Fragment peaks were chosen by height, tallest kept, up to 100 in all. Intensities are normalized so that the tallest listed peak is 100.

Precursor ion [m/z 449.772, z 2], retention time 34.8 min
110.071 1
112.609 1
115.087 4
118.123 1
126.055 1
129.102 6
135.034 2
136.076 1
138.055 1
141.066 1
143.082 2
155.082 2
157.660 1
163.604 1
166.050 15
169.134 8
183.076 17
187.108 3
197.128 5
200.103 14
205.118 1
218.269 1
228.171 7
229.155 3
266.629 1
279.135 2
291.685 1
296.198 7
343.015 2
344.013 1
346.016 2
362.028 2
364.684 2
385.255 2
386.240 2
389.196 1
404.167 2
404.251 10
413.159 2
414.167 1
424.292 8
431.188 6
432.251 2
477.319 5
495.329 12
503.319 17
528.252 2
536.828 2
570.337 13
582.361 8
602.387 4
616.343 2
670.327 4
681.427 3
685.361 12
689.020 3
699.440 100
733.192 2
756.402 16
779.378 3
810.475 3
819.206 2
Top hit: AQPVVKASV
Confidence: 99%
Calculated mass: 897.5284 Da
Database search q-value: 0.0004
Protein match: Integrin alpha-IIb (ITGA2B, P08514)
Species: Homo sapiens
Observed mass: 897.529 Da
Stretches of unproven order: A1-Q2, K6-A7, S8-V9
Peaks accounted for:
internal PV-CO 169.134
b2-NH3 183.076
y2-H2O 187.108
internal PV 197.128
b2 200.103
y2 205.118
internal VK 228.171
internal PVV 296.198
y4-H2O 386.240
y4 404.251
internal PVVK 424.292
internal PVVKA 495.329
y5 503.319
internal PVVKAS 582.361
y6 602.387
y7-H2O 681.427
y7 699.440
y8-NH3 810.475

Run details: Organism: Homo sapiens. The sample: material: primary tumor tissue (colon); clinical group: colorectal adenocarcinoma; extract: HLA class I peptides (W6/32 immunoprecipitation). Undigested sample; no protease applied. The data come from Orbitrap Ascend.